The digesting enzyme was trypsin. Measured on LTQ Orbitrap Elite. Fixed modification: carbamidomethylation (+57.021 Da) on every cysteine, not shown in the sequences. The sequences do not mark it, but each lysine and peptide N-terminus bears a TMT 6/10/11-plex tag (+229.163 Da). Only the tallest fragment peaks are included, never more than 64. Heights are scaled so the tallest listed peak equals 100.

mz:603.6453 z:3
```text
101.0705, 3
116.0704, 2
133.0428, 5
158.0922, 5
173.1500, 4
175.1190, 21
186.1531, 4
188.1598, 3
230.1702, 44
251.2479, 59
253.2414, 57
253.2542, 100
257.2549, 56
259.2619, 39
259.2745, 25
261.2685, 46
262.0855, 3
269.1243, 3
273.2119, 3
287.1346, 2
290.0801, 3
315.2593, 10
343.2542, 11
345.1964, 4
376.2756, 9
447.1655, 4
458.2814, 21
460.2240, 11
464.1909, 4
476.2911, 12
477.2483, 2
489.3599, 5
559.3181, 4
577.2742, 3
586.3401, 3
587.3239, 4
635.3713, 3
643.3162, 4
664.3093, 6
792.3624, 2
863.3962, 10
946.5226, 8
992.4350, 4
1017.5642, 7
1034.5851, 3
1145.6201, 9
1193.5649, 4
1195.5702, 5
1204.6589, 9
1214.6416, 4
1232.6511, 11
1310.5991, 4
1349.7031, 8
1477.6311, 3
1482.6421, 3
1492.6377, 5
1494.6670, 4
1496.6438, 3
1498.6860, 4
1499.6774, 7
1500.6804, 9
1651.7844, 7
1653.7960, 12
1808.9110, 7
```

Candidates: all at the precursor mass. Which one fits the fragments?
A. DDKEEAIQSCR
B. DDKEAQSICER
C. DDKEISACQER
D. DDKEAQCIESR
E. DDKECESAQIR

B, sequence DDKEAQSICER.

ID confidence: 99%
Matched peaks: 230.1702 (tag ion), 175.1190 (y1), 460.2240 (b2), 1232.6511 (b7), 863.3962 (y7), 1145.6201 (b6), 1204.6589 (a7), 1349.7031 (y9), 946.5226 (b4), 1808.9110 (prec), 1017.5642 (b5), 664.3093 (y5), 133.0428 (C(cam) immonium), 158.0922 (y1-NH3), 992.4350 (y8), 447.1655 (y3-NH3), 1214.6416 (b7-H2O), 345.1964 (b1), 464.1909 (y3), 577.2742 (y4), 101.0705 (Q immonium), 287.1346 (y2-NH3), 792.3624 (y6)